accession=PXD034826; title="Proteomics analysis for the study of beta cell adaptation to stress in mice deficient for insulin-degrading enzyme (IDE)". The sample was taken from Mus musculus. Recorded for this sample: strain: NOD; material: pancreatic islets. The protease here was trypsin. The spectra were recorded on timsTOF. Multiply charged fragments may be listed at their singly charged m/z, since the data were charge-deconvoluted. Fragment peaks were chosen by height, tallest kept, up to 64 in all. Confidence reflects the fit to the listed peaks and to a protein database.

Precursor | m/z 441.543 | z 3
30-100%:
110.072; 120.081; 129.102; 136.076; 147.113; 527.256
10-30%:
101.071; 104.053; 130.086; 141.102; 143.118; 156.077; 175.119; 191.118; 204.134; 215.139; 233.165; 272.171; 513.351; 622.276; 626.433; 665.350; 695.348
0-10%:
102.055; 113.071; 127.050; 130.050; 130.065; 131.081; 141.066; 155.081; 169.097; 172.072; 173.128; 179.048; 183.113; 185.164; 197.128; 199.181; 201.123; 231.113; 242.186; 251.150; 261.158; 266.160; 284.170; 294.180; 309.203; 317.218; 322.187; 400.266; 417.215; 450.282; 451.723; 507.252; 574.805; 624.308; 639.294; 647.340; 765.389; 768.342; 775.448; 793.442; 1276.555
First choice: AFSDHAEDFRK
ID confidence: 0.60
Other possibilities: TVEVFC[+57.0215]EYFK at M+1 (prob. 0.05)
More than one peptide fits the precursor and some of the fragments.
Precursor neutral mass: 1321.607 Da
Ion assignments for the first candidate: 102.055 imm E | 110.072 imm H | 120.081 imm F | 129.102 y1-H2O | 130.086 y1-NH3 | 147.113 y1 | 191.118 a2 | 450.282 y3 | 451.723 y7²⁺ | 765.389 y6